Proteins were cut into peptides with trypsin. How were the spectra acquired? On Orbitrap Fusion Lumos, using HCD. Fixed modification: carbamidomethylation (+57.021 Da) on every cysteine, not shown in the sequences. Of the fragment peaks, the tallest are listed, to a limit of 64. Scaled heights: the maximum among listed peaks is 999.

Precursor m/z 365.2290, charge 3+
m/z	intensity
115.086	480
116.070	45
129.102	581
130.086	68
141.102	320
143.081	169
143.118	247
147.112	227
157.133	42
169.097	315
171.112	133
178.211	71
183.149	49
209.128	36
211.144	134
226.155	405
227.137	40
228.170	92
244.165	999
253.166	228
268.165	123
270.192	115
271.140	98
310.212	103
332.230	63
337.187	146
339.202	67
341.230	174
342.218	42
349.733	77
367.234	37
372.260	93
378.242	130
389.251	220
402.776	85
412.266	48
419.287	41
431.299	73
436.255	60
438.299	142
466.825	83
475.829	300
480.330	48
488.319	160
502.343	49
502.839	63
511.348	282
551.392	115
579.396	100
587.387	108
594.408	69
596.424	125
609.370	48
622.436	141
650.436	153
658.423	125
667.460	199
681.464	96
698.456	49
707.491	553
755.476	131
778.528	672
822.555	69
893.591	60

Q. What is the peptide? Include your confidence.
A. VAPAPAVVK(+114.04)K
Conf.: high

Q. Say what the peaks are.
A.
  129.102 y1-H2O
  130.086 y1-NH3
  143.118 a2
  147.112 y1
  171.112 b2
  268.165 b3
  339.202 b4
  378.242 y6²⁺
  389.251 y2
  436.255 b5
  488.319 y3
  587.387 y4
  658.423 y5
  755.476 y6

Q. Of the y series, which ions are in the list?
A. y1, y2, y3, y4, y5 and y6.

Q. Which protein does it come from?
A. Large ribosomal subunit protein eL8 (RPL7A, P62424), residues 12 to 21.

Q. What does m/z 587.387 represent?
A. m/z 587.387 is y4: the last 4 residues (VVKK), charge 1+.